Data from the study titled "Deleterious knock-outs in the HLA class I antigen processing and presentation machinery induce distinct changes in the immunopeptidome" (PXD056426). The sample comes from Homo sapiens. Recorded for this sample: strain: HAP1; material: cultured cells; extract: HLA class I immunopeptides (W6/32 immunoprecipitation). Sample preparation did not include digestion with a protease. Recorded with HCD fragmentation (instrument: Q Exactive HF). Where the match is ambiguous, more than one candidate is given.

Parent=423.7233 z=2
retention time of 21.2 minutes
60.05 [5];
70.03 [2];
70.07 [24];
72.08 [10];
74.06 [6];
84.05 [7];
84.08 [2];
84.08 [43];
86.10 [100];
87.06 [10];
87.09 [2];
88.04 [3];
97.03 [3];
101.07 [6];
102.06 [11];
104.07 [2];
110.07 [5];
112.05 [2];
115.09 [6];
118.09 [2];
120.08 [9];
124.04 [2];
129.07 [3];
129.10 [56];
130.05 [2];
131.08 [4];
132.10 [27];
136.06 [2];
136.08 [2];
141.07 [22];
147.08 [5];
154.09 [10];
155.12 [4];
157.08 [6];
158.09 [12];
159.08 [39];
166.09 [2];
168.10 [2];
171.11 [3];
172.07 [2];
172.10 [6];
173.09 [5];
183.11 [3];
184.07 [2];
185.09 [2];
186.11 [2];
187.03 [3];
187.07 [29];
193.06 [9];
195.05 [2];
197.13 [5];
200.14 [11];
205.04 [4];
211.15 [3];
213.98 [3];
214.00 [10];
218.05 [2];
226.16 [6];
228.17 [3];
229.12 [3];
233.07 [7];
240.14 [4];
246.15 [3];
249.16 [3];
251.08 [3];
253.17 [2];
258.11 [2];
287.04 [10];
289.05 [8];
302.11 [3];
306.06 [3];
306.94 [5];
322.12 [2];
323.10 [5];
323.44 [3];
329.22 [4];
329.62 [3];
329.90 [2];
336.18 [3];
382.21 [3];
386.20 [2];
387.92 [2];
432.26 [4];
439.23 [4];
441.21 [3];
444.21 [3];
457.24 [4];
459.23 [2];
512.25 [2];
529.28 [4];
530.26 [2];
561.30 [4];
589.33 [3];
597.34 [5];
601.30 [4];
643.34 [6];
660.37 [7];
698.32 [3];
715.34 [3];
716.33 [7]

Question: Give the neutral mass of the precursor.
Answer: It is 845.432 Da, since (m/z − 1.00728) × 2 gives that value.

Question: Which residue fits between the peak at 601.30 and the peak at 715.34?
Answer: The distance between the peaks is 114.04, which fits the residue mass of asparagine (N), 114.04.

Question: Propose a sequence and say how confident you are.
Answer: GEAKASGNL [0.99]

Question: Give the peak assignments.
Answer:
immonium S 60.05
immonium E-H2O 84.05
immonium K-NH3 84.08
immonium L/I 86.10
immonium N 87.06
immonium E 102.06
y1 132.10
a2 159.08
b4-NH3++ 185.09
b2 187.07
y2 246.15
b3 258.11
b4 386.20
b5-H2O 439.23
y5-NH3 444.21
b5 457.24
y6 589.33
b7 601.30
y7-NH3 643.34
y7 660.37
b8-NH3 698.32
b8 715.34

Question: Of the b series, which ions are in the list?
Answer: b2, b3, b4, b5, b7 and b8.

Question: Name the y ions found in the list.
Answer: y1, y2, y6 and y7.

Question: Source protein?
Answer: G-protein-signaling modulator 1 (GPSM1, Q86YR5), residues 104 to 112; the same sequence is also encoded elsewhere (other genes: 1).